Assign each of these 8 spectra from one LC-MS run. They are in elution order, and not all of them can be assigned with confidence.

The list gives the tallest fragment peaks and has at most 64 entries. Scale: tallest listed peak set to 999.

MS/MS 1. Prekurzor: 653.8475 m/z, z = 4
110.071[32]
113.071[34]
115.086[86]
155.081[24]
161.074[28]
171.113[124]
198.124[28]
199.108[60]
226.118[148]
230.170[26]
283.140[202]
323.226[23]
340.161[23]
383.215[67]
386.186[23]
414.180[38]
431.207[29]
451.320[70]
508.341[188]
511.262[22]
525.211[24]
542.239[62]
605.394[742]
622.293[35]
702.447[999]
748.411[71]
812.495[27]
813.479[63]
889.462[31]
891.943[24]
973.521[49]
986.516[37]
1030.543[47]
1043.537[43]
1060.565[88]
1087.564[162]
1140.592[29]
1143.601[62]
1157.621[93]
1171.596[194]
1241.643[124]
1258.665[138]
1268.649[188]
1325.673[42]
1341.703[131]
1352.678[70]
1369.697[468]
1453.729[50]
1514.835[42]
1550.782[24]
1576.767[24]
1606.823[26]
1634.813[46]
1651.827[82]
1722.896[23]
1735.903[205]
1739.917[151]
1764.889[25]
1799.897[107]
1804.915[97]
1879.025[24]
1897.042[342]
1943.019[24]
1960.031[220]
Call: TPPQRPAPQGGPGQPQGMQPPGK(tmtpro)
Confidence: very strong, 99%
Chemical formula: C107[13C]7H183N33[15N]2O33S; Precursor mass error: -0.2 ppm
Ion assignments:
451.320  y1
508.341  y2
605.394  y3
702.447  y4
199.108  b2
748.411  b7
973.521  b9
1030.543  b10
1087.564  b11
1241.643  b13
1369.697  b14
1651.827  b17
891.943  b18++
813.479  y5-NH3
1352.678  b14-NH3
1634.813  b17-NH3
171.113  a2
1341.703  a14
155.081  int(GP)
198.124  int(PQ-CO)
226.118  int(PQ)
283.140  int(PQG)
340.161  int(PQGG)
414.180  int(PQGM)
542.239  int(PQGMQ)

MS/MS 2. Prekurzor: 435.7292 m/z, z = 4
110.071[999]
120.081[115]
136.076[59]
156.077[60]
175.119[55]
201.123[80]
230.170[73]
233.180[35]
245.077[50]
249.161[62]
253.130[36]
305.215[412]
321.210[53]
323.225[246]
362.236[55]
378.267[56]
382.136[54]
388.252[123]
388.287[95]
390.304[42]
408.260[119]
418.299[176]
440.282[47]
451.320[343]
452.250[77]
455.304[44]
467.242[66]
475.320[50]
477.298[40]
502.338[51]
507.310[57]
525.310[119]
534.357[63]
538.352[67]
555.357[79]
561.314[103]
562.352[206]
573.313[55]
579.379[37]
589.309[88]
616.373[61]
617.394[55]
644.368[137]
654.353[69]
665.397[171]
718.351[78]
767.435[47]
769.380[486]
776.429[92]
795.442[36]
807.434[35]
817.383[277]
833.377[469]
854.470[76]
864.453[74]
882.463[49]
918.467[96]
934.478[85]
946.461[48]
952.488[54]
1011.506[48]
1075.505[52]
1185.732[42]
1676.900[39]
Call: (tmtpro)-M(ox)HEDIEMT(-h2o)K(tmtpro)
Confidence: strong, 90%
Chemical formula: C62[13C]14H124N14[15N]4O23S2; Precursor mass error: -0.1 ppm
Ion assignments:
451.320  y1
534.357  y2
665.397  y3
452.250  b1
589.309  b2
718.351  b3
833.377  b4
946.461  b5
1075.505  b6
776.429  y4-H2O
525.310  b2-CH4SO
654.353  b3-CH4SO
769.380  b4-CH4SO
882.463  b5-CH4SO
1011.506  b6-CH4SO
561.314  a2
918.467  a5
382.136  int(HED)
110.071  immonium H
305.215  whole tag

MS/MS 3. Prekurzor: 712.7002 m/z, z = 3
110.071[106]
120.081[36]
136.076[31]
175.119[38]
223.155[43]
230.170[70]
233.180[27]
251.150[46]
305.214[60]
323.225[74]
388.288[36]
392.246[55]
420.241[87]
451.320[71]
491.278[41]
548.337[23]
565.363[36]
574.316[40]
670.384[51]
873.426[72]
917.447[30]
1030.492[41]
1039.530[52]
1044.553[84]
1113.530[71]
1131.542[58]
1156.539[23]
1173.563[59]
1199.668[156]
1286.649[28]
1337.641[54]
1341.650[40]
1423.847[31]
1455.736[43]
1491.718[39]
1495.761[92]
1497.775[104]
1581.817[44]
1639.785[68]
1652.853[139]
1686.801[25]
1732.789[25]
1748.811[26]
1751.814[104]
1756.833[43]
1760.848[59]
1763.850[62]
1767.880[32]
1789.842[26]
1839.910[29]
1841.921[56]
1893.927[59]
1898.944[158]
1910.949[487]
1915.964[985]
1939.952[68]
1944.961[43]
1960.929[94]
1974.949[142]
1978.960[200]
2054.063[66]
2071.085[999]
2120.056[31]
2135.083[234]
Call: no reliable match

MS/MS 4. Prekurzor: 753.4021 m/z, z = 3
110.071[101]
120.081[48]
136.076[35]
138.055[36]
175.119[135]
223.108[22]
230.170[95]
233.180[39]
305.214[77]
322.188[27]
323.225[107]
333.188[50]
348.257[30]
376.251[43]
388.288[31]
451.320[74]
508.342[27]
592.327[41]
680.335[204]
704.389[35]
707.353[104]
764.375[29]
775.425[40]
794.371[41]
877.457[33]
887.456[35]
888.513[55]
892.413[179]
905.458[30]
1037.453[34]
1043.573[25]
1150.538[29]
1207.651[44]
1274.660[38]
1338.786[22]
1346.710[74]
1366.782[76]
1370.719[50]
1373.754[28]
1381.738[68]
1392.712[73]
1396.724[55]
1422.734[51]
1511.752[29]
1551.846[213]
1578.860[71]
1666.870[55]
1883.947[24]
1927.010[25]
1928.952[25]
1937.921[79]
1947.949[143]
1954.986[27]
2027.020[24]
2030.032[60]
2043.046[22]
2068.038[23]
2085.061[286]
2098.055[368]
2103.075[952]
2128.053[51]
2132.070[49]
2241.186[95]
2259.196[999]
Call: (tmtpro)-ATDN(deam)GLGK(tmtpro)PDFAEASR
Confidence: very strong, 99%
Chemical formula: C85[13C]14H158N22[15N]4O33; Precursor mass error: +0.4 ppm
Ion assignments:
175.119  y1
333.188  y3
680.335  y6
892.413  y8
1381.738  y10
1551.846  y12
1666.870  y13
376.251  b1
592.327  b3
707.353  b4
764.375  b5
877.457  b6
1366.782  b8
1578.860  b10
223.108  y4-NH3++
348.257  a1
1338.786  a8
120.081  immonium F
305.214  whole tag

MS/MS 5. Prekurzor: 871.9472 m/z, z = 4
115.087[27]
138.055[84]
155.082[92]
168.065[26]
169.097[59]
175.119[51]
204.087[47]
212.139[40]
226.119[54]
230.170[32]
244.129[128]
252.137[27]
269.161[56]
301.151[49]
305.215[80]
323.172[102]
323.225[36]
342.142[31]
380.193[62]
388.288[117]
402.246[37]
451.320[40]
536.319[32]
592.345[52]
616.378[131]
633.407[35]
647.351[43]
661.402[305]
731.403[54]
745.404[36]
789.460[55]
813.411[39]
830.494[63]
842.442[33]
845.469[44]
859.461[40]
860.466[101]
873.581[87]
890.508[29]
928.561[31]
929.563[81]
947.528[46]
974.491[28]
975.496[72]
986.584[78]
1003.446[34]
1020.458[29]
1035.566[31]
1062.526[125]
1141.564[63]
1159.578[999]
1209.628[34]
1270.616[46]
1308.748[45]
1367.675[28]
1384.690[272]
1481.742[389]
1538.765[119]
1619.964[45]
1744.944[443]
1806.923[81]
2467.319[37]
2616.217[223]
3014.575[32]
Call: ISNSASSSGTGAPMK(tmtpro)PAVGPPQPSDQDTLVQR
Confidence: weak, 60%
Ion assignments:
175.119  y1
402.246  y3
616.378  y5
731.403  y6
859.461  y7
974.491  y8
1020.458  b12
842.442  y7-NH3
305.215  whole tag

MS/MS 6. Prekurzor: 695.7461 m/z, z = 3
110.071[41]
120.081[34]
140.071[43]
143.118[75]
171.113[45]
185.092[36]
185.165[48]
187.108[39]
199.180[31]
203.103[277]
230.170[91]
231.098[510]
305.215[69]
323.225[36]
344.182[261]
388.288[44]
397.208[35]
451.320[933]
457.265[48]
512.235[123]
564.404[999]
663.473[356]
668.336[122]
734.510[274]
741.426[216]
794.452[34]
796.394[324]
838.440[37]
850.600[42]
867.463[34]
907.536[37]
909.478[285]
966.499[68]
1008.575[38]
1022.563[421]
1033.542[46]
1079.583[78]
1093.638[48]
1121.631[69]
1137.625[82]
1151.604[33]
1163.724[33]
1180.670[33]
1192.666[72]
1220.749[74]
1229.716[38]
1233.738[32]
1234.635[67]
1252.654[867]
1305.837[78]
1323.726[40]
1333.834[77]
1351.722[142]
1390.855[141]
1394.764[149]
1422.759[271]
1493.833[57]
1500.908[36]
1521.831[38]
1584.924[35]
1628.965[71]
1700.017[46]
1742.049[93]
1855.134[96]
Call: TELLQRPGIEDVAVLK(tmtpro)
Confidence: very strong, 99%
Chemical formula: C87[13C]7H162N22[15N]2O28; Precursor mass error: -0.1 ppm
Ion assignments:
451.320  y1
564.404  y2
663.473  y3
734.510  y4
1500.908  y11
1628.965  y12
1742.049  y13
1855.134  y14
231.098  b2
344.182  b3
457.265  b4
741.426  b6
1008.575  b9
1137.625  b10
1252.654  b11
1351.722  b12
1422.759  b13
1521.831  b14
1234.635  b11-H2O
203.103  a2
1323.726  a12
1394.764  a13
1493.833  a14
143.118  int(GI-CO)
171.113  int(GI)
397.208  int(PGIE)
512.235  int(PGIED)
305.215  whole tag

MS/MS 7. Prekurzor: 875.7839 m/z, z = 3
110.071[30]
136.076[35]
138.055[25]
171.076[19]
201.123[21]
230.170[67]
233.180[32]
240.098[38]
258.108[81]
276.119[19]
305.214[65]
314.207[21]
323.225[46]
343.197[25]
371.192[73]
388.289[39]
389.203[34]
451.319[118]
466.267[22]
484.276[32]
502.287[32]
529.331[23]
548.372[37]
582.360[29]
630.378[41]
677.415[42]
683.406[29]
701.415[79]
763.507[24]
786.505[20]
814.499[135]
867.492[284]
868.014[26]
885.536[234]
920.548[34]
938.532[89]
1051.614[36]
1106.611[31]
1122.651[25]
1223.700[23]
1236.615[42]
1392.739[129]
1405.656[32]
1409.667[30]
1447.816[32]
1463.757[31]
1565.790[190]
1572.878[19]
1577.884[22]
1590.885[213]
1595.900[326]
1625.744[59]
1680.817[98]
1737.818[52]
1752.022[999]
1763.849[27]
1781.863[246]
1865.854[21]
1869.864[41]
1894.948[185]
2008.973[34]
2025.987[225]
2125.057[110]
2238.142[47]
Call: STSILVMLTDGDANTGESRPEK(tmtpro)
Confidence: strong, 90%
Chemical formula: C103[13C]7H186N28[15N]2O41S; Precursor mass error: +0.4 ppm
Ion assignments:
451.319  y1
677.415  y3
920.548  y5
1106.611  y7
1392.739  y10
276.119  b3
389.203  b4
502.287  b5
1763.849  y14-NH3
171.076  b2-H2O
258.108  b3-H2O
371.192  b4-H2O
484.276  b5-H2O
305.214  whole tag

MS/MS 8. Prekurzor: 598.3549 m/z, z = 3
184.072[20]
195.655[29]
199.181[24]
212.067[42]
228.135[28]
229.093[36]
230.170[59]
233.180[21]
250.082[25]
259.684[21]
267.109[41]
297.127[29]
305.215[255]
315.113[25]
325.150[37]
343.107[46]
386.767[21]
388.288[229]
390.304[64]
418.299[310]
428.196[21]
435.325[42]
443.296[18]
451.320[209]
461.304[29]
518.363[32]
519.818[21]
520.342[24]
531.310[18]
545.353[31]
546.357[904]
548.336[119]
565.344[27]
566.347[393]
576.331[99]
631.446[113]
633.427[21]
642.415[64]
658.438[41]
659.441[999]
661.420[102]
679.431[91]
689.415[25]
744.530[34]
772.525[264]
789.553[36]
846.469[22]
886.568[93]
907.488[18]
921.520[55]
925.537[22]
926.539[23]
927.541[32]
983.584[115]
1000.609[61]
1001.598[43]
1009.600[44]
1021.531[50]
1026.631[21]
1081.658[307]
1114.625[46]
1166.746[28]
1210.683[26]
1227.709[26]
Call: (tmtpro)-IQLINN(-nh3)MLDK(tmtpro)
Confidence: moderate, 70%
Ion assignments:
451.320  y1
566.347  y2
679.431  y3
907.488  y5
1021.531  y6
418.299  b1
546.357  b2
659.441  b3
772.525  b4
886.568  b5
983.584  b6
1114.625  b7
1227.709  b8
548.336  y2-H2O
661.420  y3-H2O
642.415  b3-NH3
1210.683  b8-NH3
390.304  a1
518.363  a2
631.446  a3
744.530  a4
184.072  int(NN(-nh3)-CO)
212.067  int(NN(-nh3))
228.135  int(IN)
325.150  int(INN(-nh3))
343.107  int(NN(-nh3)M)
305.215  whole tag

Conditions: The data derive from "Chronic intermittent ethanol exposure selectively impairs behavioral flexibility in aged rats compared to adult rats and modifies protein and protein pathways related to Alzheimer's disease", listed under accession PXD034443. The sample was prepared from Rattus norvegicus. Proteolysis: trypsin. Tandem mass spectra were obtained on Q Exactive HF.